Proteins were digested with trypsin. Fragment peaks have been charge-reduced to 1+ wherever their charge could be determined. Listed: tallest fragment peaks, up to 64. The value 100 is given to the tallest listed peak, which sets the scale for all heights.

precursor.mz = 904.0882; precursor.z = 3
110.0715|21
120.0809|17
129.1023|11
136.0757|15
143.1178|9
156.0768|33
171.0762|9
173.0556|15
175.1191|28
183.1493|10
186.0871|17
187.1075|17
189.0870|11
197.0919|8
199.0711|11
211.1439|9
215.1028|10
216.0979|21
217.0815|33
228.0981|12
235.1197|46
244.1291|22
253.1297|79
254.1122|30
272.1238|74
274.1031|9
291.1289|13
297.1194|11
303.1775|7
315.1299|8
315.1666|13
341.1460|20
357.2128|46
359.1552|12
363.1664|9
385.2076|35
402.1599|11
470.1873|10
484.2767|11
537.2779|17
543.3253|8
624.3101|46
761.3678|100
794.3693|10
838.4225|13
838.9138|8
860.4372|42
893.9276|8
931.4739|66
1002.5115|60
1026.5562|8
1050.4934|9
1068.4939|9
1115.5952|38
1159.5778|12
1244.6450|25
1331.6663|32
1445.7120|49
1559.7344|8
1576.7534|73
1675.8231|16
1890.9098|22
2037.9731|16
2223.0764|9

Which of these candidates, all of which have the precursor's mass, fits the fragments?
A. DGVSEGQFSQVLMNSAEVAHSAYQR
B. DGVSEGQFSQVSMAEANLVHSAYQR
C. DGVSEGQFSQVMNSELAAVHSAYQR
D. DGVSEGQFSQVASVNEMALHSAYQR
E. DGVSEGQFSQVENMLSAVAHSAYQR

It's C: DGVSEGQFSQVMNSELAAVHSAYQR.

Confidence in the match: 99%
Labelled peaks: 110.07 [imm H], 120.08 [imm F], 136.08 [imm Y], 173.06 [b2], 175.12 [y1], 186.09 [int(GQ)], 187.11 [int(VS)], 189.09 [int(SE-CO)], 199.07 [int(SE-H2O)], 216.10 [int(SQ)], 217.08 [int(SE)], 244.13 [a3], 254.11 [b3-H2O], 272.12 [b3], 274.10 [int(SEG)], 297.12 [int(EGQ-H2O)], 303.18 [y2], 315.13 [int(EGQ)], 315.17 [int(SQV)], 341.15 [b4-H2O], 359.16 [b4], 363.17 [int(QFS)], 385.21 [int(ELAA)], 402.16 [int(SEGQ)], 470.19 [b5-H2O], 537.28 [y4], 624.31 [y5], 761.37 [y6], 838.42 [y15 2+], 860.44 [y7], 893.93 [y16-NH3 2+], 931.47 [y8], 1002.51 [y9], 1115.60 [y10], 1244.65 [y11], 1331.67 [y12], 1445.71 [y13], 1559.73 [y14-NH3], 1576.75 [y14], 1675.82 [y15], 1890.91 [y17], 2037.97 [y18], 2223.08 [y20]